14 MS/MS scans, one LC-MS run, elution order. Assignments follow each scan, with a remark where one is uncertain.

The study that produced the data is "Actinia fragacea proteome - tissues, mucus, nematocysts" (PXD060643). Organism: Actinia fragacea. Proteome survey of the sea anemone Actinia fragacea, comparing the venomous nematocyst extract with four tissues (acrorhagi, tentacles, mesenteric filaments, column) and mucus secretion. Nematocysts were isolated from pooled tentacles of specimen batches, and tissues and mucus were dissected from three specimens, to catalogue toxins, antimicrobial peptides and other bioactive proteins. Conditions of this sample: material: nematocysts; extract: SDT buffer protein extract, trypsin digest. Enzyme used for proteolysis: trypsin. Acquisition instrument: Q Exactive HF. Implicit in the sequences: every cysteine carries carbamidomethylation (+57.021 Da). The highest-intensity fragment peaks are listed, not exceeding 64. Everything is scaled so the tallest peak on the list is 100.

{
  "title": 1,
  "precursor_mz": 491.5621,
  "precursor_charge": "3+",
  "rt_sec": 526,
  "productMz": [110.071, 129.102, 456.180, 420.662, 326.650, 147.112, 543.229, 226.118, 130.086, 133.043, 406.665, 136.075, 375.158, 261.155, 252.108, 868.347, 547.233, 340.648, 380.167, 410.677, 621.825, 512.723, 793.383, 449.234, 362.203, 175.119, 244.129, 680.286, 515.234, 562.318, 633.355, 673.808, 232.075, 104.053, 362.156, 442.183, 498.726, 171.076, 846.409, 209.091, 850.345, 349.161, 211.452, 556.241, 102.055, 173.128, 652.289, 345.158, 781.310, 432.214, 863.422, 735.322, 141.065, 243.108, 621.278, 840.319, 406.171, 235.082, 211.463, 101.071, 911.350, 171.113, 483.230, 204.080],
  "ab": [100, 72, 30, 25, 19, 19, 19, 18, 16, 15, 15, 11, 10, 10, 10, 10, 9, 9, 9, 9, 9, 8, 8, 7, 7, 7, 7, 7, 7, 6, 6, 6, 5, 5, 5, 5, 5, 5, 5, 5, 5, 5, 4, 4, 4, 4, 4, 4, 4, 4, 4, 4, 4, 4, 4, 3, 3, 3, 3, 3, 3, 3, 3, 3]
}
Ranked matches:
* LEDM(ox)ENYLSNTK: 0.55
* another sequence or form: 0.45
Peak labels:
- 102.055: imm(E)
- 104.053: imm(M)
- 129.102: y1-H2O
- 130.086: y1-NH3
- 136.075: imm(Y)
- 147.112: y1
- 362.203: y3
- 449.234: y4
- 562.318: y5
- 680.286: y11 2+
- 911.350: b7

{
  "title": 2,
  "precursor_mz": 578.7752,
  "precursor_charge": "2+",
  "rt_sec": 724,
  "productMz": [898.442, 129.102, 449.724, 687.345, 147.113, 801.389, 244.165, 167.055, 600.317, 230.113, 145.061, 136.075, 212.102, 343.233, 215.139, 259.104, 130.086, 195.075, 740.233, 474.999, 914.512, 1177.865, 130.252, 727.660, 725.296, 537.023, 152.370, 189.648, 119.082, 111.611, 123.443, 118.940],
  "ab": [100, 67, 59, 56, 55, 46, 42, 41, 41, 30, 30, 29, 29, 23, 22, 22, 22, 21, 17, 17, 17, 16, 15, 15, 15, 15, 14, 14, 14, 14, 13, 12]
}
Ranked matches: no confident match

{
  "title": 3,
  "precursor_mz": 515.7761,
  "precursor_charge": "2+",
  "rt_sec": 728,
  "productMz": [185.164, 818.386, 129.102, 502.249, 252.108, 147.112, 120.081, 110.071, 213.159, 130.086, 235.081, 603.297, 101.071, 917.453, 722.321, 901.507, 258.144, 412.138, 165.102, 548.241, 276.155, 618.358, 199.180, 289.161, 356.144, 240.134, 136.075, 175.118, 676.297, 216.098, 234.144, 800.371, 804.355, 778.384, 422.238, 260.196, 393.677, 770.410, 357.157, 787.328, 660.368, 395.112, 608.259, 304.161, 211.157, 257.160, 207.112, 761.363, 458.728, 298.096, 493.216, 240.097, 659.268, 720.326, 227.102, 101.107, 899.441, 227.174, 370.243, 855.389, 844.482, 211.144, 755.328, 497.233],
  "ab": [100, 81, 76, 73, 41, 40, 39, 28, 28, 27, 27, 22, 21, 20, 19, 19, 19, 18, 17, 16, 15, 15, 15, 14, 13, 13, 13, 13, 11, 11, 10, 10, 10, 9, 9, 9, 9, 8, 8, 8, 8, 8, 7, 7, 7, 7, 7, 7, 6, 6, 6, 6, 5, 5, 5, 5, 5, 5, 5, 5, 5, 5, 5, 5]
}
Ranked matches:
* IVSQTPEEK: 0.95
Residues whose order the peaks leave open: S3-Q4, P6-E7
Peak labels:
- 101.071: imm(Q)
- 101.107: imm(K)
- 129.102: y1-H2O
- 130.086: y1-NH3
- 147.112: y1
- 185.164: a2
- 213.159: b2
- 258.144: y2-H2O
- 276.155: y2
- 356.144: int. PEE
- 502.249: y4
- 603.297: y5
- 800.371: y7-H2O
- 818.386: y7
- 899.441: y8-H2O
- 917.453: y8
Further peaks fit a co-eluting peptide: NHCPVFQK/2 at m/z 515.25, with b2 252.108, b3 412.138, y3 422.238, b5 608.259, y5 618.358, b6 755.328, y6 778.384

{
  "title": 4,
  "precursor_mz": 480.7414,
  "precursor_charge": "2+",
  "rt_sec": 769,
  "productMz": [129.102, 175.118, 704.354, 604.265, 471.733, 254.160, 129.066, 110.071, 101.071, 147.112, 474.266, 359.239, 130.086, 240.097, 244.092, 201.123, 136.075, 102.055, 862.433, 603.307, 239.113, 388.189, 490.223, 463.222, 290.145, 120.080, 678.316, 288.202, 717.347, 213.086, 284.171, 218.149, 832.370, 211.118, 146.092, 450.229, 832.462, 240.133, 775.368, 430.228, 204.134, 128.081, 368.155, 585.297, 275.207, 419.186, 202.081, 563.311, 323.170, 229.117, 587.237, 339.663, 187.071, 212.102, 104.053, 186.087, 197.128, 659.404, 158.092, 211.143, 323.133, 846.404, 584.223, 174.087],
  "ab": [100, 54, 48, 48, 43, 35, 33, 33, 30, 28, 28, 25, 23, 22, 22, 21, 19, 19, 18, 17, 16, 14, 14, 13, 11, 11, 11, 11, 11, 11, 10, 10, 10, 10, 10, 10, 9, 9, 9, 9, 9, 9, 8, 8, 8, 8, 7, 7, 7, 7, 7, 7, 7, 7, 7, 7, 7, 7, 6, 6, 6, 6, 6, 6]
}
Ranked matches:
* QQTEDALR: 0.99
Residues whose order the peaks leave open: none
Peak labels:
- 101.071: a1
- 102.055: imm(E)
- 158.092: y1-NH3
- 175.118: y1
- 239.113: b2-H2O
- 240.097: b2-NH3
- 288.202: y2
- 359.239: y3
- 471.733: precursor-H2O 2+
- 474.266: y4
- 584.223: b5-H2O
- 585.297: y5-H2O
- 603.307: y5
- 704.354: y6
Further peaks fit a co-eluting peptide: GADINAEDR/2 at m/z 480.72, with b2 129.066, b3 244.092, y2 290.145, y3 419.186, y4 490.223, y5 604.265, y6 717.347, y7 832.370

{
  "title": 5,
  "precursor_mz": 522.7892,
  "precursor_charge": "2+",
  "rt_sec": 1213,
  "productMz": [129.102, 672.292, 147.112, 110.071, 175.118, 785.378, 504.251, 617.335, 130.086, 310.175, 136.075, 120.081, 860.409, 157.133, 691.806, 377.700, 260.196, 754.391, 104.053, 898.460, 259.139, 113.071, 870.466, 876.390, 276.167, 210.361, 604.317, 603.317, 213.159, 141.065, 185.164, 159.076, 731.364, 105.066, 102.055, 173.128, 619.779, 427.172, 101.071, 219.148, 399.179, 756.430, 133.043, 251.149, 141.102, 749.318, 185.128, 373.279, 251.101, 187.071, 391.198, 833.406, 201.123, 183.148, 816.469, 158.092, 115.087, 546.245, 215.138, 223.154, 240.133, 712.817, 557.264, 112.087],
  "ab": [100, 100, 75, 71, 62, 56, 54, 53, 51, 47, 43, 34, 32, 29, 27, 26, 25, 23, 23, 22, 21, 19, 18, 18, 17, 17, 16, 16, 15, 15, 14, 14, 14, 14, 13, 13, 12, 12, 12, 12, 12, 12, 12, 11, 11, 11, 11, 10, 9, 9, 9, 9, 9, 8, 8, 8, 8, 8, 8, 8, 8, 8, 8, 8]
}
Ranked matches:
* SRSPEDIIK: 0.65
* another sequence or form: 0.35
Peak labels:
- 102.055: imm(E)
- 112.087: imm(R-NH3)
- 129.102: y1-H2O
- 130.086: y1-NH3
- 147.112: y1
- 260.196: y2
- 373.279: y3
- 557.264: b5
- 672.292: b6
- 785.378: b7
- 870.466: a8
- 898.460: b8

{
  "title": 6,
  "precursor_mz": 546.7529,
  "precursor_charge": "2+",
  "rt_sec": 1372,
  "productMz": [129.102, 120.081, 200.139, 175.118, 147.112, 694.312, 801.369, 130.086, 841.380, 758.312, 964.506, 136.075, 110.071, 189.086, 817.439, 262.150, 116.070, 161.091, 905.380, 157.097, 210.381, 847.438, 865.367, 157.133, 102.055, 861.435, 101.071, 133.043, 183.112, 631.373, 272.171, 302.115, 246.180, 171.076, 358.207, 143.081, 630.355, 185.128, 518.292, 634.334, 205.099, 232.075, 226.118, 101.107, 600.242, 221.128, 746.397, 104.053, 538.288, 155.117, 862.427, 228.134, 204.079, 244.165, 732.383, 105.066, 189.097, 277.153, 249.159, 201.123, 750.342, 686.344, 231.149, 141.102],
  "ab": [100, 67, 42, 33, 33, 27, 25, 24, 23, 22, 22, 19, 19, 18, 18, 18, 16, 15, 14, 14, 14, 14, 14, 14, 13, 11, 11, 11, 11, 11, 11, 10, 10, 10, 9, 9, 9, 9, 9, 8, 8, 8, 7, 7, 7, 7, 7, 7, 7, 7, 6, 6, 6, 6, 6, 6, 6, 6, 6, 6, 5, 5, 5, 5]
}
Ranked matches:
* ACEEIIDSR: 0.55
* another sequence or form: 0.45
Peak labels:
- 102.055: imm(E)
- 133.043: imm(C(cam))
- 175.118: y1
- 204.079: a2
- 232.075: b2
- 262.150: y2
- 732.383: y6
- 861.435: y7

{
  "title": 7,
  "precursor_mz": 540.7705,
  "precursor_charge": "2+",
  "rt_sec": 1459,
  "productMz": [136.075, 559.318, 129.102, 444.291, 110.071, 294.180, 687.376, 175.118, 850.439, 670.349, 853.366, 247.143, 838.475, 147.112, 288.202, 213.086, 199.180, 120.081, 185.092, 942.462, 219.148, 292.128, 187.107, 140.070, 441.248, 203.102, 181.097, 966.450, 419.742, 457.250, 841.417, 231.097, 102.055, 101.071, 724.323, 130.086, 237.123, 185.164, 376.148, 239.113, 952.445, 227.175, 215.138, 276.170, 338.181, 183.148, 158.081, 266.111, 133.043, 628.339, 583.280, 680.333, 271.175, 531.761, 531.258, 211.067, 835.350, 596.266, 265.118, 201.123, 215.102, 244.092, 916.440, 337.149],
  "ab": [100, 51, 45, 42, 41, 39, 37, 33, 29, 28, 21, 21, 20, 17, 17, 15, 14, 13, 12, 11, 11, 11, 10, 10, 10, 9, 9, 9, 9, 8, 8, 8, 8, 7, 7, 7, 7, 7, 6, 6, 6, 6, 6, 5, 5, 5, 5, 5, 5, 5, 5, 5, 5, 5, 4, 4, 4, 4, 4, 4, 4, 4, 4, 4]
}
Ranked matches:
* ETYQDGVIR: 0.98
Residues whose order the peaks leave open: E1-T2, G6-V7
Peak labels:
- 101.071: imm(Q)
- 102.055: a1
- 136.075: imm(Y)
- 175.118: y1
- 203.102: a2
- 213.086: b2-H2O
- 231.097: b2
- 237.123: int. TY-CO
- 244.092: int. QD
- 265.118: int. TY
- 271.175: y2-NH3
- 288.202: y2
- 292.128: int. YQ
- 376.148: b3-H2O
- 444.291: y4
- 531.761: precursor-H2O 2+
- 559.318: y5
- 670.349: y6-NH3
- 687.376: y6
- 850.439: y7

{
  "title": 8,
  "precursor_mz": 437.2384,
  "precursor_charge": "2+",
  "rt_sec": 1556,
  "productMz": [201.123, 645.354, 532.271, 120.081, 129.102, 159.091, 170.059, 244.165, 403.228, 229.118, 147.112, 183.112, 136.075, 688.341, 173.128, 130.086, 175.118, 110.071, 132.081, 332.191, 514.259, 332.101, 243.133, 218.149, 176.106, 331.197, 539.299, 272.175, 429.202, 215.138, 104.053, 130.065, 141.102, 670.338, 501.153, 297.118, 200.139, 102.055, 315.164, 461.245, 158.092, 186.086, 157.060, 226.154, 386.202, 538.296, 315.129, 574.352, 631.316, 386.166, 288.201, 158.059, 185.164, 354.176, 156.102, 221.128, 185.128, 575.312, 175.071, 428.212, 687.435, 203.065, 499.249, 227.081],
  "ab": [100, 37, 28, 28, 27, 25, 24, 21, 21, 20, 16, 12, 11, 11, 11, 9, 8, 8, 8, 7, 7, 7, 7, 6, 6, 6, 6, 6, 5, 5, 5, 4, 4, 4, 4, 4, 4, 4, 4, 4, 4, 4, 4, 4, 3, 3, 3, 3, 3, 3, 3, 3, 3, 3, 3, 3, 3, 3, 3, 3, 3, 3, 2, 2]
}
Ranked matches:
* DLLEANAK: 0.98
Residues whose order the peaks leave open: D1-L2
Peak labels:
- 102.055: imm(E)
- 129.102: y1-H2O
- 130.086: y1-NH3
- 147.112: y1
- 158.092: int. AN-CO
- 186.086: int. AN
- 200.139: y2-H2O
- 201.123: a2
- 215.138: int. LE-CO
- 218.149: y2
- 229.118: b2
- 243.133: int. LE
- 297.118: int. EAN-H2O
- 315.129: int. EAN
- 315.164: y3-NH3
- 332.191: y3
- 386.166: int. EANA
- 386.202: y4-NH3
- 403.228: y4
- 428.212: int. LEAN
- 514.259: y5-H2O
- 532.271: y5
- 645.354: y6

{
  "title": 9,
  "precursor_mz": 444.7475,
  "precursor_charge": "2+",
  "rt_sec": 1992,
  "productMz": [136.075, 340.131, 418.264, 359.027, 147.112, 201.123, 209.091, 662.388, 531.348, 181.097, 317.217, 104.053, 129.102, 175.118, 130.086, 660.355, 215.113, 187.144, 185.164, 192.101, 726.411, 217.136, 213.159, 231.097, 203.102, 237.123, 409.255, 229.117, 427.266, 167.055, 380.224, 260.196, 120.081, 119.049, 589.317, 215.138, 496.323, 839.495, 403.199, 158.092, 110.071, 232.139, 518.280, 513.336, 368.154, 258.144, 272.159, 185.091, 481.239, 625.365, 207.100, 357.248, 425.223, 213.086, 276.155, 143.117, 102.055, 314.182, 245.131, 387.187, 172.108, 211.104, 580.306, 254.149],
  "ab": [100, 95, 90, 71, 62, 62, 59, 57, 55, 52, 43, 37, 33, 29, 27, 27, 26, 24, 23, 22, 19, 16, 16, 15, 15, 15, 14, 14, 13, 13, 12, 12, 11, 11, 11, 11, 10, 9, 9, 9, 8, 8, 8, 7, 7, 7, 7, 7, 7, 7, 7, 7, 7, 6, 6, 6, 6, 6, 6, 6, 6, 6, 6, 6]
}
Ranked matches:
* EPMLTGIK: 0.99
Residues whose order the peaks leave open: none
Peak labels:
- 102.055: a1
- 104.053: imm(M)
- 129.102: y1-H2O
- 130.086: y1-NH3
- 147.112: y1
- 187.144: int. LT-CO
- 201.123: y4-NH3 2+
- 209.091: b2-H2O
- 215.138: int. LT
- 217.136: int. ML-CO
- 245.131: int. ML
- 254.149: int. LTG-H2O
- 260.196: y2
- 272.159: int. LTG
- 317.217: y3
- 340.131: b3-H2O
- 380.224: y7 2+
- 403.199: int. MLTG
- 418.264: y4
- 513.336: y5-H2O
- 531.348: y5
- 662.388: y6

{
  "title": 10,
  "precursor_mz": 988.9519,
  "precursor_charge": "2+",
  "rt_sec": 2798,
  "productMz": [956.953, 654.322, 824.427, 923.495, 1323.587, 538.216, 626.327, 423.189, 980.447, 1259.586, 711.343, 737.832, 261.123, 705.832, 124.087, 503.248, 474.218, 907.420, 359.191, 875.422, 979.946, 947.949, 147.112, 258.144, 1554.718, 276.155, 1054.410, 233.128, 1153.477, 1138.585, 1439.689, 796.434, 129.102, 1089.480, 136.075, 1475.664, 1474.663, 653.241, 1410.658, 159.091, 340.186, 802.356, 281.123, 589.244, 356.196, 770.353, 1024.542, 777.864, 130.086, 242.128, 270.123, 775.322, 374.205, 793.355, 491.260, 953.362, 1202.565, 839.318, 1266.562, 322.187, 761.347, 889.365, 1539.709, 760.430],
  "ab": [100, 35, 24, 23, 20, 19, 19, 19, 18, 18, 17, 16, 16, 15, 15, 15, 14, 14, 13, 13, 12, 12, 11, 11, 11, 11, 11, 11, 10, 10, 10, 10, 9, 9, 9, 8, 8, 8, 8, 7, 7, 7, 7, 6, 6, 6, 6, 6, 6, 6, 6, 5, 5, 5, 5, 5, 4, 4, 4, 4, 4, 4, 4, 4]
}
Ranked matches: unknown

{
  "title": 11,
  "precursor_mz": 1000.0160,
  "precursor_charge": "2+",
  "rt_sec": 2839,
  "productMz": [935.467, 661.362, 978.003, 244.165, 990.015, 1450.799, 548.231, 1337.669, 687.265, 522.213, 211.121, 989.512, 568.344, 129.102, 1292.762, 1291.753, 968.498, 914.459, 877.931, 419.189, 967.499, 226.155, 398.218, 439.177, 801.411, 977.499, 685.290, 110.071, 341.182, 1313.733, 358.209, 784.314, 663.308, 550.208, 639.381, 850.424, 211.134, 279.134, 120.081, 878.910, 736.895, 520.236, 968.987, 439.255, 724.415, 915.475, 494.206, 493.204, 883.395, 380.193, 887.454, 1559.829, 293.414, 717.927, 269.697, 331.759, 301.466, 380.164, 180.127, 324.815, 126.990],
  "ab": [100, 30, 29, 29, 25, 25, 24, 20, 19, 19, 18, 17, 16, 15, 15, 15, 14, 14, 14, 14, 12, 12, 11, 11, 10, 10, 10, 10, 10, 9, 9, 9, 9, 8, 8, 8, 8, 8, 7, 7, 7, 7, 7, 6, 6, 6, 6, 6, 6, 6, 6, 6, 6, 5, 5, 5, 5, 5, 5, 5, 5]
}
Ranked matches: unknown

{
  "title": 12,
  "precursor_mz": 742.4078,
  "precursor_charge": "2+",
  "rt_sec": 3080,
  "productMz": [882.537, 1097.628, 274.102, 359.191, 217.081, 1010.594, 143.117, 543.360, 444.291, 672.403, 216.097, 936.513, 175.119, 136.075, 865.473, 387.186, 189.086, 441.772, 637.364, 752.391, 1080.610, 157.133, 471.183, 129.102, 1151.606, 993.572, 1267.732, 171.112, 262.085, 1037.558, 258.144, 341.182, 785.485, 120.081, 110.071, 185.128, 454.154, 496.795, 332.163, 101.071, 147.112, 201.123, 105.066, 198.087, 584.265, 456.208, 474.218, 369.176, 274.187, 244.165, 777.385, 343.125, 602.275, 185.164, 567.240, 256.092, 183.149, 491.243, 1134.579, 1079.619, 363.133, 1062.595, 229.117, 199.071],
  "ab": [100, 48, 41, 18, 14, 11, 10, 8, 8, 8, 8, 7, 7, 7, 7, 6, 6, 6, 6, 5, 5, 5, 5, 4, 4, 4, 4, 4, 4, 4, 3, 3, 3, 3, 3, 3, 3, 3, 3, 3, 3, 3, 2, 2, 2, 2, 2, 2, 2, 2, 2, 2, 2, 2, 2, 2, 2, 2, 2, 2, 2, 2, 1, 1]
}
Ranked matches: unidentified

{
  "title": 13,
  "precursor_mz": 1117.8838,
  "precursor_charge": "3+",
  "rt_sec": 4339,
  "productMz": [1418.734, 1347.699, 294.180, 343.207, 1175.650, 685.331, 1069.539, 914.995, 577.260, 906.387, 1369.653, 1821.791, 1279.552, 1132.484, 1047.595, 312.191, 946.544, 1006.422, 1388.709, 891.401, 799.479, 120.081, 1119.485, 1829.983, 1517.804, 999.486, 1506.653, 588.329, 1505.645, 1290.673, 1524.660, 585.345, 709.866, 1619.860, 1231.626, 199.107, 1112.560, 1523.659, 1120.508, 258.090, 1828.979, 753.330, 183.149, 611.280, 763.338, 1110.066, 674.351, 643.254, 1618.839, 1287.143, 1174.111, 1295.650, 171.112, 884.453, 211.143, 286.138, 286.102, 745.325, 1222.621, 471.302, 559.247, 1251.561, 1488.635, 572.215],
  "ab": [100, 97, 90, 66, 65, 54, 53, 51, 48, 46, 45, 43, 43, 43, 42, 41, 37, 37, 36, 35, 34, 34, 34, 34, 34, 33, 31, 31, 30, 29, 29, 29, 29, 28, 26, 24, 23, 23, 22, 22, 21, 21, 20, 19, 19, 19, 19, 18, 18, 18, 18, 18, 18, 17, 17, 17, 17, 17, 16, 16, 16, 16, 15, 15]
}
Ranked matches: no reliable match

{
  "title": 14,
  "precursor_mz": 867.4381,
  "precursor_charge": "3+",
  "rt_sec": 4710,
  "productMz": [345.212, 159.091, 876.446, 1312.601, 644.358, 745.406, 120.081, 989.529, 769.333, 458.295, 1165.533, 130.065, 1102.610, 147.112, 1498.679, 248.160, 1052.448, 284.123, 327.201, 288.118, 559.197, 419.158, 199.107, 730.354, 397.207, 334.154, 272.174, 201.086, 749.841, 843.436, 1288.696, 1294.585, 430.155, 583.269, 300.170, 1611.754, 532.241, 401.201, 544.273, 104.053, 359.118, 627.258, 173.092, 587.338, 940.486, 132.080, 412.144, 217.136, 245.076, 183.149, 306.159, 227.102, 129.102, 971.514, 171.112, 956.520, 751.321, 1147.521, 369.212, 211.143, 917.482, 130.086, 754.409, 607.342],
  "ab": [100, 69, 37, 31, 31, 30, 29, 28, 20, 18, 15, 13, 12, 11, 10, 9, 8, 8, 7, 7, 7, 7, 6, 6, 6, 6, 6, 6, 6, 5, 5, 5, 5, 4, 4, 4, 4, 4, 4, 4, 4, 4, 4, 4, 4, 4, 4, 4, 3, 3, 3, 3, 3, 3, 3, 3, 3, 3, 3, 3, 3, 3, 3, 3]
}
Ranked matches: none found